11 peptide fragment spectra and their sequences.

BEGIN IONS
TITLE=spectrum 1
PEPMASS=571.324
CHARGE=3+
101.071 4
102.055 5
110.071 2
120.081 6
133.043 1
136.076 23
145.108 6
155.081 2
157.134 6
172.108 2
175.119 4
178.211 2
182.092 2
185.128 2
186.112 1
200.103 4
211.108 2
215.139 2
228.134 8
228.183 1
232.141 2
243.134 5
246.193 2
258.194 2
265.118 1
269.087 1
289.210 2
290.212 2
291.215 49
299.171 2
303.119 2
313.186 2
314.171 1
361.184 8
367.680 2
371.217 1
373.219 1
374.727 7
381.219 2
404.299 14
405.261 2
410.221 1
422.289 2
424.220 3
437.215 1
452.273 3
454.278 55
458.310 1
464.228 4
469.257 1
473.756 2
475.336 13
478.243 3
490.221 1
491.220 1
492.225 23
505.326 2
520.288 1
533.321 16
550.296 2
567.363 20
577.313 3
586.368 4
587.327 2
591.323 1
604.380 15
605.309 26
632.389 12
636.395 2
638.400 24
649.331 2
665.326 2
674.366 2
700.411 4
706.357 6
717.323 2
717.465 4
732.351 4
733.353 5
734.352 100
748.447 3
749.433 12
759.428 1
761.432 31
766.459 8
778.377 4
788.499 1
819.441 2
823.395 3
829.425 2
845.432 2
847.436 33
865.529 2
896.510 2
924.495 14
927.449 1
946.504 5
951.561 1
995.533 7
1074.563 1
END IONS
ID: [+144.1021]-SEMLEIVQAIYK[+144.1021]
P(correct): 99%
Alternative assignments: none
Modified residues: an iTRAQ 4-plex tag on the N-terminus and an iTRAQ 4-plex tag on K12
Backbone bonds with an ion: 11 of 11
Assignments: b5 734.35, y2 454.28, y1 291.22, b6 847.44, b4 605.31, y4 638.40, b3 492.23, Y immonium 136.08, y3 567.36, y5-NH3 749.43, y5 766.46, int(VQ) 228.13, b2 361.18, intact tag 145.11, int(AI-CO) 157.13, a5 706.36, b7 946.50, E immonium 102.06, int(LE) 243.13, int(QA) 200.10, Q immonium 101.07, a3 464.23, a4 577.31, a6 819.44, y6 865.53, int(VQA) 299.17, int(LE-CO) 215.14, int(QAI) 313.19, int(QA-CO) 172.11, b6-H2O 829.43, b1 232.14, int(AI) 185.13, b8 1074.56

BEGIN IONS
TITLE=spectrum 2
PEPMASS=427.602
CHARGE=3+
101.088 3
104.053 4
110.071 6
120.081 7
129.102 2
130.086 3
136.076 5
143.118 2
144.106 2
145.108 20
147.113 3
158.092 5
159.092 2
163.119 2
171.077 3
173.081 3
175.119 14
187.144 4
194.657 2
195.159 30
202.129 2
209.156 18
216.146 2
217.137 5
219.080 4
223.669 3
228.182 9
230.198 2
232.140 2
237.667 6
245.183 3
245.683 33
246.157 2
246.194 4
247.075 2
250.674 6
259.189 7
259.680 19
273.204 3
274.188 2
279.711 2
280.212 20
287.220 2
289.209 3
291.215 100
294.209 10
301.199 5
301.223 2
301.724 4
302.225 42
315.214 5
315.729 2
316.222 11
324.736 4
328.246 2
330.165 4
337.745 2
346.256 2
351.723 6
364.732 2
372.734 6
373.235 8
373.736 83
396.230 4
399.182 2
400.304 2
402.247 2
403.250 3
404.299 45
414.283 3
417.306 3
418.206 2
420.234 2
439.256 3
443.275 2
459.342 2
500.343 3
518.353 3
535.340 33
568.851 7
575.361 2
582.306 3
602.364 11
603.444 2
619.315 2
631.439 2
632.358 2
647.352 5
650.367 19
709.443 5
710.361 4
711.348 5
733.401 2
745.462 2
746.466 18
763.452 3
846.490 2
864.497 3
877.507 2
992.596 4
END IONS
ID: [+144.1021]-K[+144.1021]TLDMIK[+144.1021]
P(correct): 99%
Alternative assignments: none
Modified residues: an iTRAQ 4-plex tag on the N-terminus, an iTRAQ 4-plex tag on K1 and an iTRAQ 4-plex tag on K7
Backbone bonds with an ion: 6 of 6
Assignments: y1 291.22, b4 2+ 373.74, y2 404.30, y3 535.34, intact tag 145.11, b2 2+ 259.68, y4 650.37, b4 746.47, b1 2+ 209.16, b3 2+ 316.22, b2-H2O 2+ 250.67, int(DM-CO) 219.08, M immonium 104.05, int(TLD) 330.17, y6 864.50, b5 2+ 439.26, y5 763.45, b2 518.35, y1-H2O 273.20, b1 417.31, b2-H2O 500.34, int(DM) 247.08, b5 877.51, b4-H2O 2+ 364.73, b3 631.44, y4-H2O 632.36, y1-NH3 274.19, y6-H2O 846.49, a3 603.44

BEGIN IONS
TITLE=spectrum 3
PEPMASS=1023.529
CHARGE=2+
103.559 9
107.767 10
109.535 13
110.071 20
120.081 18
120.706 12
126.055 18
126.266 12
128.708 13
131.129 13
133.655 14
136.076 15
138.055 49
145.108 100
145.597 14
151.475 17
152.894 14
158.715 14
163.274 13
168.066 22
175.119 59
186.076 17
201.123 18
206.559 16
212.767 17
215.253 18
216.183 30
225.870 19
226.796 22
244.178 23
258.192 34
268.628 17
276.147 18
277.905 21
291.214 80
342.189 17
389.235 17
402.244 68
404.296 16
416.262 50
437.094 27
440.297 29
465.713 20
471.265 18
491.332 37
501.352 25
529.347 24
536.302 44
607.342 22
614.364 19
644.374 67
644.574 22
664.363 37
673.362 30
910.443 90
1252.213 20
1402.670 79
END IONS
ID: [+144.1021]-ITGLDPAGPMFEGVDINR
P(correct): 90%
Alternative assignments: none
Modified residues: an iTRAQ 4-plex tag on the N-terminus
Backbone bonds with an ion: 7 of 17
Assignments: intact tag 145.11, y13 1402.67, y3 402.24, b5 644.37, y1 175.12, b3 416.26, b1 258.19, y6 673.36, a4 501.35, b4 529.35, F immonium 120.08

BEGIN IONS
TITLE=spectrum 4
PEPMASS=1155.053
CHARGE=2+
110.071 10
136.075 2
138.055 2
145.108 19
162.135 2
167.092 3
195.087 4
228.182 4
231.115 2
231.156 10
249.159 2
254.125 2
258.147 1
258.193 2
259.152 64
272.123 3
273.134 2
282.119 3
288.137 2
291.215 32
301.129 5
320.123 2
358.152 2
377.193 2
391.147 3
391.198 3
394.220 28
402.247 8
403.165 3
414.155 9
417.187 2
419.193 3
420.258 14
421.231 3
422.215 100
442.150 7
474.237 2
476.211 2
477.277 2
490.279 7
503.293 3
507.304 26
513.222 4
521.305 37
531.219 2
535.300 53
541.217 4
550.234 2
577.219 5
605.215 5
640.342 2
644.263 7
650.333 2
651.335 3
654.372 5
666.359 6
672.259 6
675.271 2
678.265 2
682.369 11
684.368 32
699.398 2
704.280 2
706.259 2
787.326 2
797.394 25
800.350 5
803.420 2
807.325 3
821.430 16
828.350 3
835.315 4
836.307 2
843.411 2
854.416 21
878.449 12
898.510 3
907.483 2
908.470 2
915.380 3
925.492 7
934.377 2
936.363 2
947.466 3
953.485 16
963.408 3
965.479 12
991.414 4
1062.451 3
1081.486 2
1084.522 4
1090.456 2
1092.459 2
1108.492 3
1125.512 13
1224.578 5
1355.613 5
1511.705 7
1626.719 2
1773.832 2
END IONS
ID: [+144.1021]-NYIFDGVMVC[+57.0215]SGHYTEK[+144.1021] at M+1
P(correct): 90%
Alternative assignments: none
Modified residues: an iTRAQ 4-plex tag on the N-terminus, carbamidomethylation on C10 and an iTRAQ 4-plex tag on K17
Backbone bonds with an ion: 16 of 16
Assignments: b2 422.22, b1 259.15, b3 535.30, y3 521.31, y4 684.37, y1 291.22, a2 394.22, a3 507.30, b5 797.39, b6 854.42, intact tag 145.11, b7 953.49, y5 821.43, y2 420.26, y8 1125.51, y7 965.48, y6 878.45, b4 682.37, a1 231.16, H immonium 110.07, y2-H2O 402.25, int(C[+57.0215]SGH) 442.15, y12 1511.71, a7 925.49, y4-H2O 666.36, y9 1224.58, a4 654.37, y10 1355.61, int(HY) 301.13, int(GH) 195.09, b8 1084.52, y3-H2O 503.29, int(SGH) 282.12, int(DGV) 272.12, int(FDGV) 419.19, y7-H2O 947.47, int(MVC[+57.0215]) 391.15, y8-NH3 1108.49, int(DGVM) 403.17, int(GH-CO) 167.09, Y immonium 136.08, int(HY-CO) 273.13, y5-H2O 803.42, int(HYTE) 531.22, int(GVM) 288.14, int(FDG) 320.12, int(VM) 231.12, int(GHY) 358.15

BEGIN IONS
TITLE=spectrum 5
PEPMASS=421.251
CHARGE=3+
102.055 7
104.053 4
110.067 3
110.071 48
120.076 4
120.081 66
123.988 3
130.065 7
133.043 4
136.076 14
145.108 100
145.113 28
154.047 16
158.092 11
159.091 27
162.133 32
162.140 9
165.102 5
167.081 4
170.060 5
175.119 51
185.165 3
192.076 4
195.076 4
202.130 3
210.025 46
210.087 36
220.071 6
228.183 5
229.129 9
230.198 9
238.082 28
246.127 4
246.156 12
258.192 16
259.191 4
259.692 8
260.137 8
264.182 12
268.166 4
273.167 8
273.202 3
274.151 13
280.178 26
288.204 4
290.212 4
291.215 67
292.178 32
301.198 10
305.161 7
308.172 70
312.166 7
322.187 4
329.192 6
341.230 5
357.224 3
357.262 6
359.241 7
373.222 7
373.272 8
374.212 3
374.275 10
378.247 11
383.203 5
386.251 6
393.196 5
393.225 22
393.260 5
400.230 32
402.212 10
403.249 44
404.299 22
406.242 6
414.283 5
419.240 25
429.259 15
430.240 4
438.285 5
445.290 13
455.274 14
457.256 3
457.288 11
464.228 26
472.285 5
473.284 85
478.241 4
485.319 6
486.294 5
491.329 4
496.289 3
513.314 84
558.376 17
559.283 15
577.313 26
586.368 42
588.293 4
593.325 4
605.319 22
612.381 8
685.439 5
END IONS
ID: [+144.1021]-LTNLVIAM[+15.9949]AR
P(correct): 99%
Alternative assignments: none
Modified residues: an iTRAQ 4-plex tag on the N-terminus and oxidation on M8
Backbone bonds with an ion: 9 of 9
Assignments: intact tag 145.11, b3 473.28, y5-CH4SO 513.31, y1 175.12, b4 586.37, y4-CH4SO 400.23, y4 464.23, y5 577.31, a4 558.38, b1 258.19, b3-H2O 455.27, a3 445.29, y2 246.16, y1-NH3 158.09, a1 230.20, y2-NH3 229.13, y6-CH4SO 612.38, b2 359.24, y3-CH4SO 329.19, b5 685.44, y3 393.20, b2-H2O 341.23, M immonium 104.05

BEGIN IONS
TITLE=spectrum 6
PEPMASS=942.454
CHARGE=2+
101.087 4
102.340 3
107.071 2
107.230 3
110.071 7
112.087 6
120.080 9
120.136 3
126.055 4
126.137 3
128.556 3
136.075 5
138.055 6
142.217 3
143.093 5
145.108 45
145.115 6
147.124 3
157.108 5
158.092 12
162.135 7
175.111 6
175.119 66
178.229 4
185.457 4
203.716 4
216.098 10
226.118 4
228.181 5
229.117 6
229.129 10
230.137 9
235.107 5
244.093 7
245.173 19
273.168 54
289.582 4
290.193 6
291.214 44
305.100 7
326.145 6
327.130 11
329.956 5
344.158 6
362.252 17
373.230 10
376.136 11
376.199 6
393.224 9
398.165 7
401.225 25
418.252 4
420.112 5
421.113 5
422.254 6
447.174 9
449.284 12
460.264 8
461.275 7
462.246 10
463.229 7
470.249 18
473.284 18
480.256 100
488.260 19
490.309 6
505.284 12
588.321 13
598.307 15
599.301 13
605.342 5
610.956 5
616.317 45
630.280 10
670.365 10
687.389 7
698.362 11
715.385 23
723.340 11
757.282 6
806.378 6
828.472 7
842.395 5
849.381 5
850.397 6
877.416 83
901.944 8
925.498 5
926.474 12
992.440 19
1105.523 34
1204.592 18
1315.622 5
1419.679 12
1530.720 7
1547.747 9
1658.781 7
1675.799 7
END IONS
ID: [+144.1021]-QQSQVLDAM[+15.9949]QDSFAR
P(correct): 99%
Alternative assignments: none
Modified residues: an iTRAQ 4-plex tag on the N-terminus and oxidation on M9
Backbone bonds with an ion: 10 of 14
Assignments: y4 480.26, y8-CH4SO 877.42, y1 175.12, b1 273.17, intact tag 145.11, b4 616.32, y10-CH4SO 1105.52, b2 401.23, b5 715.39, b3 488.26, a1 245.17, y9-CH4SO 992.44, b3-H2O 470.25, y11-CH4SO 1204.59, b4-H2O 598.31, a4 588.32, y1-NH3 158.09, b7-NH3 926.47, y13-CH4SO 1419.68, y6 723.34, b5-NH3 698.36, y4-H2O 462.25, a2 373.23, int(QS) 216.10, y2-NH3 229.13, F immonium 120.08, y14-CH4SO 1547.75, y3 393.22, a3 460.26, b6 828.47, a5 687.39, int(QD) 244.09, y4-NH3 463.23, int(QSQ) 344.16, int(QSQ-H2O) 326.15, y14 2+ 806.38, int(LD) 229.12, y3-NH3 376.20, R-NH3 immonium 112.09, int(SF) 235.11, y1-H2O 157.11

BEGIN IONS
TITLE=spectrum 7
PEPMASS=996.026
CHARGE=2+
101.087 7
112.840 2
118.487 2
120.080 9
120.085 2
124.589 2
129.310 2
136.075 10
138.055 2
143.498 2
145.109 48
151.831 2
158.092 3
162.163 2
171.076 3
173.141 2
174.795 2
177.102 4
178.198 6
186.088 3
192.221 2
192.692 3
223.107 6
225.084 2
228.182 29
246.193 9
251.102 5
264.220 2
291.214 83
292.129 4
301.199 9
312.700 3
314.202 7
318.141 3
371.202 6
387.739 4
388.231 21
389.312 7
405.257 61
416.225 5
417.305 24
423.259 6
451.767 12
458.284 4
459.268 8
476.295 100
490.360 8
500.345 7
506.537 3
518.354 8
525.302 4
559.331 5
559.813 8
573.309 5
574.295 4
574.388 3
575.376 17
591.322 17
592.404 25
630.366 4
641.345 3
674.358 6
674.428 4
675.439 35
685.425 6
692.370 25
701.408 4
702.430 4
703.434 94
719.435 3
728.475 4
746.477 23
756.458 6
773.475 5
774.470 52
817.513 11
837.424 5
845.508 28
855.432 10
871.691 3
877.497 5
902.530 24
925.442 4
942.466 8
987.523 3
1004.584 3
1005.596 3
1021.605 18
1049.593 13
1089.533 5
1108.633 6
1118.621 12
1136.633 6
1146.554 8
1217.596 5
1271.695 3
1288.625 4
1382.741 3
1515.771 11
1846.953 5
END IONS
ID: [+144.1021]-K[+144.1021]TGQAAGFSYTDANK[+144.1021]
P(correct): 99%
Alternative assignments: none
Modified residues: an iTRAQ 4-plex tag on the N-terminus, an iTRAQ 4-plex tag on K1 and an iTRAQ 4-plex tag on K15
Backbone bonds with an ion: 14 of 14
Assignments: y3 476.30, b4 703.43, y1 291.21, y2 405.26, b5 774.47, intact tag 145.11, a4 675.44, b6 845.51, y5 692.37, b7 902.53, b1 417.31, a5 746.48, y2-NH3 388.23, a8 1021.61, b3 575.38, y4 591.32, b8 1049.59, b9-H2O 1118.62, b7 2+ 451.77, a6 817.51, b12 1515.77, y6 855.43, Y immonium 136.08, F immonium 120.08, a2 490.36, b2 518.35, y7 942.47, y9 1146.55, y3-NH3 459.27, b9-H2O 2+ 559.81, a1 389.31, b2-H2O 500.35, a9 1108.63, int(SY-CO) 223.11, b5-H2O 756.46, b4-H2O 685.43, y5-H2O 674.36, b9 1136.63, y4-H2O 573.31, y8 1089.53, int(SY) 251.10, y10 1217.60, y6-H2O 837.42, y7-NH3 925.44, y4-NH3 574.30, int(GFS) 292.13, y11 1288.63, y3-H2O 458.28, b8 2+ 525.30, precursor-NH3 2+ 987.52, b11-H2O 1382.74, int(GQ) 186.09, b10-H2O 2+ 641.35, int(GQ-CO) 158.09

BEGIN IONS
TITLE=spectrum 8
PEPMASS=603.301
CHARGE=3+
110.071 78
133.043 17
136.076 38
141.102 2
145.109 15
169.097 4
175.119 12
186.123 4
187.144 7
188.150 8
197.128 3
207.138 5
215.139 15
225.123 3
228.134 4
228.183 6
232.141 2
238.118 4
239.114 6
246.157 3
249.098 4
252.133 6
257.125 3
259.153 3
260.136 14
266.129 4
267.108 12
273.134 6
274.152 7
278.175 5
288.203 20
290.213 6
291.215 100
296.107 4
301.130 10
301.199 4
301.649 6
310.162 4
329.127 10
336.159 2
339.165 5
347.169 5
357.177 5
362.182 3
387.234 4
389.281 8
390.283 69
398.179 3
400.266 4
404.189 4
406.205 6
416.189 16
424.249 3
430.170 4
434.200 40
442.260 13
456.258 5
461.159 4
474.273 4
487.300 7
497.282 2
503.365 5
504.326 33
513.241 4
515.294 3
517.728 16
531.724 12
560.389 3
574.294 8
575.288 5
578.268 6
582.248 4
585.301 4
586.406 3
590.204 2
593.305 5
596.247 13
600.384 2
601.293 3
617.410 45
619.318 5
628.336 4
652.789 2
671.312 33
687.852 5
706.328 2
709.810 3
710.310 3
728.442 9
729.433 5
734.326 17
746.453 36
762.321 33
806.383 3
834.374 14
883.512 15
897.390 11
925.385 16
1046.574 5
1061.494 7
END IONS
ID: [+144.1021]-DSSPAC[+57.0215]YHELNVK[+144.1021]
P(correct): 99%
Alternative assignments: none
Modified residues: an iTRAQ 4-plex tag on the N-terminus, carbamidomethylation on C6 and an iTRAQ 4-plex tag on K13
Backbone bonds with an ion: 10 of 12
Assignments: y1 291.22, H immonium 110.07, y2 390.28, y4 617.41, b3 434.20, Y immonium 136.08, y5 746.45, b6 762.32, y3 504.33, C(cam) immonium 133.04, a6 734.33, b3-H2O 416.19, b7 925.39, y6 883.51, intact tag 145.11, b1 260.14, b9 2+ 596.25, y6 2+ 442.26, b8 2+ 531.72, int(HE) 267.11, a7 897.39, int(YH) 301.13, int(PAC[+57.0215]) 329.13, y5-H2O 728.44, y3-NH3 487.30, int(HE-CO) 239.11, int(YH-CO) 273.13, a3 406.21, b2 347.17, y5-NH3 729.43, int(ELN-H2O) 339.17, y10 2+ 687.85, int(ELN) 357.18, y7 1046.57, b4-H2O 513.24, int(PA) 169.10, int(LN) 228.13, int(HE-H2O) 249.10, int(C[+57.0215]YH) 461.16, int(YHE) 430.17, b11 2+ M+1 710.31, b11 2+ 709.81, int(PA-CO) 141.10, a1 232.14, int(C[+57.0215]YHE) 590.20, y4-NH3 600.38, b10 2+ 652.79

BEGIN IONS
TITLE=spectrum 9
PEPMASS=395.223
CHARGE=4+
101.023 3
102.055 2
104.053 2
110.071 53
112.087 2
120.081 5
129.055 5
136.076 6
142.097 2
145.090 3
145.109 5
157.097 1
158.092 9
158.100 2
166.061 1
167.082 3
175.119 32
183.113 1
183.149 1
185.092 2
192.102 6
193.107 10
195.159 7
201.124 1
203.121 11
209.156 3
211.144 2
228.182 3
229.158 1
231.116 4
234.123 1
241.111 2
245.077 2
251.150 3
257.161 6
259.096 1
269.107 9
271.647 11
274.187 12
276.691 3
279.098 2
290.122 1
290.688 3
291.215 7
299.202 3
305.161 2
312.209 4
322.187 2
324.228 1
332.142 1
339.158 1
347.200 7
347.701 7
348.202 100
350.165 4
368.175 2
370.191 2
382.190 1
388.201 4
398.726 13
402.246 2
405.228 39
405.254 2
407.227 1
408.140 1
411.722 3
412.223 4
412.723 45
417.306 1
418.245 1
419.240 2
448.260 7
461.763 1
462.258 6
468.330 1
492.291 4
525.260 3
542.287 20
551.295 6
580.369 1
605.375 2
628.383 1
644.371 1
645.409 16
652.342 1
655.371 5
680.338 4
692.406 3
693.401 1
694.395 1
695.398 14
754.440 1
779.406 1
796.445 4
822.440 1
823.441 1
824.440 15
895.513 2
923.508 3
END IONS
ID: [+144.1021]-K[+144.1021]YDEVLHMVR
P(correct): 99%
Alternative assignments: none
Modified residues: an iTRAQ 4-plex tag on the N-terminus and an iTRAQ 4-plex tag on K1
Backbone bonds with an ion: 9 of 9
Assignments: b3 2+ 348.20, H immonium 110.07, b4 2+ 412.72, y3 405.23, y1 175.12, y4 542.29, b4 824.44, b3 695.40, y2 274.19, y4 2+ 271.65, int(MV-CO) 203.12, int(HM) 269.11, y1-NH3 158.09, b5 2+ 462.26, Y immonium 136.08, y2-NH3 257.16, intact tag 145.11, y5 655.37, int(MV) 231.12, a4 796.45, y3-NH3 388.20, b5 923.51, b1 2+ 209.16, y4-NH3 525.26, int(LH) 251.15, b2 2+ 290.69, int(YD) 279.10, M immonium 104.05, E immonium 102.06, int(HMV) 368.18, R-NH3 immonium 112.09, int(HM-CO) 241.11, int(DE) 245.08, a5 895.51, int(LHM) 382.19, b1 417.31, int(YDE) 408.14, y6 754.44, b2 580.37

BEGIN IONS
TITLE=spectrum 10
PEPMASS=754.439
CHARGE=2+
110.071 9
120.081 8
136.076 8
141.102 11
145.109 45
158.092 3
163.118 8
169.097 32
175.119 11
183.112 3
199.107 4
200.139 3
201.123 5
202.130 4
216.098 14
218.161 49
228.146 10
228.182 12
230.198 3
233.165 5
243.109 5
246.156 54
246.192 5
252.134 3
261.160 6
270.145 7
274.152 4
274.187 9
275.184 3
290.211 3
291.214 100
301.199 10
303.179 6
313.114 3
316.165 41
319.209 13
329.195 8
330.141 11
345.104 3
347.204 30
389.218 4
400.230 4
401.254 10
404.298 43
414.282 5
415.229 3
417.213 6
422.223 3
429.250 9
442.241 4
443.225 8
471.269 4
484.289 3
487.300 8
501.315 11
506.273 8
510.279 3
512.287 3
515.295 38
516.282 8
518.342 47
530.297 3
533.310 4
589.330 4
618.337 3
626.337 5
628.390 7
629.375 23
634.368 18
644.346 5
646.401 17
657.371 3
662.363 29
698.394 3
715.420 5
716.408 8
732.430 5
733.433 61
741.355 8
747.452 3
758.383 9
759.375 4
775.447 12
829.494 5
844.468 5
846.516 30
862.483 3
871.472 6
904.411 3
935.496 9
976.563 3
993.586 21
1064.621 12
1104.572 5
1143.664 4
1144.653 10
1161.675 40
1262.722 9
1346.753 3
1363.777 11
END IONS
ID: [+144.1021]-TTPAFLSQNIK[+144.1021]
P(correct): 99%
Alternative assignments: none
Modified residues: an iTRAQ 4-plex tag on the N-terminus and an iTRAQ 4-plex tag on K11
Backbone bonds with an ion: 10 of 10
Assignments: y1 291.21, y5 733.43, b1 246.16, a1 218.16, y3 518.34, intact tag 145.11, y2 404.30, int(PAF) 316.17, y9 1161.68, b4 515.30, int(PA) 169.10, y6 846.52, b2 347.20, b5 662.36, y4-NH3 629.38, y7 993.59, a5 634.37, y4 646.40, int(SQ) 216.10, a2 319.21, y8 1064.62, b6 775.45, int(SQN) 330.14, int(PA-CO) 141.10, y3-NH3 501.32, y9-NH3 1144.65, int(PAFL) 429.25, y1-NH3 274.19, y10 1262.72, int(PAFLS) 516.28, int(LSQN) 443.23, a4 487.30, b2-H2O 329.20, F immonium 120.08, y5-NH3 716.41, int(TPA) 270.15, y4-H2O 628.39, int(FL) 261.16, int(TPAF) 417.21, b7-H2O 844.47, b9 1104.57, y5-H2O 715.42, b5-H2O 644.35, int(FL-CO) 233.17, y6-NH3 829.49, int(QN) 243.11, int(LS) 201.12, int(TP) 199.11, y9-H2O 1143.66, y7-NH3 976.56, int(LS-H2O) 183.11, b7 862.48, a6 747.45, int(TPA-H2O) 252.13

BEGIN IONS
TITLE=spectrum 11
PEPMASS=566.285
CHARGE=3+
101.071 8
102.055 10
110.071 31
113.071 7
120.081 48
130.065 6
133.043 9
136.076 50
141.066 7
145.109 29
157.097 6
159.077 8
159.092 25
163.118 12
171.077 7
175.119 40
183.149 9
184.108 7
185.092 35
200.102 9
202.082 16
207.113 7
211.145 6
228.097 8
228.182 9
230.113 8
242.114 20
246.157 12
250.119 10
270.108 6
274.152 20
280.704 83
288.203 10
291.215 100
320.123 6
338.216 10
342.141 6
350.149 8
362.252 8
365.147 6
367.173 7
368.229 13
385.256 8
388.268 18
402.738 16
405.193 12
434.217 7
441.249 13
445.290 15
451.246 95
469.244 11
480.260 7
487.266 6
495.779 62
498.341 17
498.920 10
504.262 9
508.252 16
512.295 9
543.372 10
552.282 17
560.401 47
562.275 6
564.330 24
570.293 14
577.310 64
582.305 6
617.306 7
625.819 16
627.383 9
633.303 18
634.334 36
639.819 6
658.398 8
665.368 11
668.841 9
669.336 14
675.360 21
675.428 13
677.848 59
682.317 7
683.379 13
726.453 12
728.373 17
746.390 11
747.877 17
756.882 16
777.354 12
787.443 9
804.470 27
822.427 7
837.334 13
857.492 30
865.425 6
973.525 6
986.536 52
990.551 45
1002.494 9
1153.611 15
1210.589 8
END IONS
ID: [+42.0106]-AAGTSNYWEDLRK[+144.1021]
P(correct): 99%
Alternative assignments: none
Modified residues: acetylation on the N-terminus and an iTRAQ 4-plex tag on K13
Backbone bonds with an ion: 10 of 12
Assignments: y1 291.22, y3 2+ 280.70, y7 2+ 577.31, y6 2+ 495.78, y9 2+ 677.85, Y immonium 136.08, y3 560.40, y6 990.55, y8 2+ 634.33, b2 185.09, intact tag 145.11, y5 804.47, W immonium 159.09, b3 242.11, y11-H2O 2+ 747.88, y10 2+ 728.37, int(SN) 202.08, y11 2+ 756.88, y5 2+ 402.74, y8-NH3 2+ 625.82, y7 1153.61, y9-NH3 2+ 669.34, y4 675.43, E immonium 102.06, y4 2+ 338.22, y3-NH3 543.37, y5-NH3 787.44, y9-H2O 2+ 668.84, int(GT) 159.08, int(YW) 350.15, y4-NH3 658.40, int(AGT) 230.11, int(GT-H2O) 141.07, int(SNY) 365.15, y6-NH3 973.53, a2 157.10, y6-NH3 2+ 487.27

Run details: The sample originates from Mus musculus. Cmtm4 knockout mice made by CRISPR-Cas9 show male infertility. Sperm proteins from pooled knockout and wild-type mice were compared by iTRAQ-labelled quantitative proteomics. Conditions of this sample: material: sperm; itraq mix: Cmtm4 knockout and wild type. Digest: trypsin. MS instrument: Q Exactive.